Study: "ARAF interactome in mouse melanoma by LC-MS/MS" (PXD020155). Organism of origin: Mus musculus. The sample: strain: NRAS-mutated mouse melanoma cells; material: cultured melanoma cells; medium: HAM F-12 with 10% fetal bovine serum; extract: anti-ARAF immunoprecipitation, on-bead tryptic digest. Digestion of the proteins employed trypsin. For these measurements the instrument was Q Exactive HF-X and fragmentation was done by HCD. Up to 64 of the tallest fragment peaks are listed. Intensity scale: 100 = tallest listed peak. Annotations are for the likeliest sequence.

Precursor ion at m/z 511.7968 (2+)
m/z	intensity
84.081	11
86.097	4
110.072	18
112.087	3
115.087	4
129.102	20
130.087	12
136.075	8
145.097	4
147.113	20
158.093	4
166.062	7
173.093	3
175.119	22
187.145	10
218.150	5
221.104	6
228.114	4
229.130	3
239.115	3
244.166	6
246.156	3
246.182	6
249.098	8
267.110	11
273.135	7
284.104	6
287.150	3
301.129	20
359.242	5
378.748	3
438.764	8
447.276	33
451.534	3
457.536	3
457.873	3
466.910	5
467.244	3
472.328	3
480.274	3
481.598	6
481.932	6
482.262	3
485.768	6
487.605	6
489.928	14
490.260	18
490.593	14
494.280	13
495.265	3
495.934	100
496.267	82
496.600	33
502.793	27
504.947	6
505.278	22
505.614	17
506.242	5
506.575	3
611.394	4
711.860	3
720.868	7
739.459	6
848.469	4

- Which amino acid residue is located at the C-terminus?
  Arginine, i.e. R.

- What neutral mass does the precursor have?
  The value is 1021.579 Da, the product of (m/z − 1.00728) and 2.

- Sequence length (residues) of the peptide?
  Residues: 8.

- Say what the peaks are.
  - 86.097: immonium L/I
- 110.072: immonium H
- 112.087: immonium R-NH3
- 158.093: y1-NH3
- 175.119: y1
- 229.130: y2-NH3
- 239.115: a2
- 246.156: y2
- 249.098: b2-H2O
- 267.110: b2
- 359.242: y3
- 378.748: y6^2+
- 438.764: y7-NH3^2+
- 447.276: y7^2+
- 472.328: y4
- 502.793: parent-H2O^2+
- 611.394: y5-NH3
- 739.459: y6-NH3
- 848.469: b7

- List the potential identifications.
    EHQRILAR, probability 0.99

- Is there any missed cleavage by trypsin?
  Count: 1. Location: after R4.

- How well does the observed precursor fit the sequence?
  The calculated m/z comes out at 511.7963, for an error of +0.9 ppm.

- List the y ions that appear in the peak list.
  y1, y2, y3, y4, y6 and y7.

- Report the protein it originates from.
  Eukaryotic translation initiation factor 3 subunit A (Eif3a, P23116), residues 564 to 571.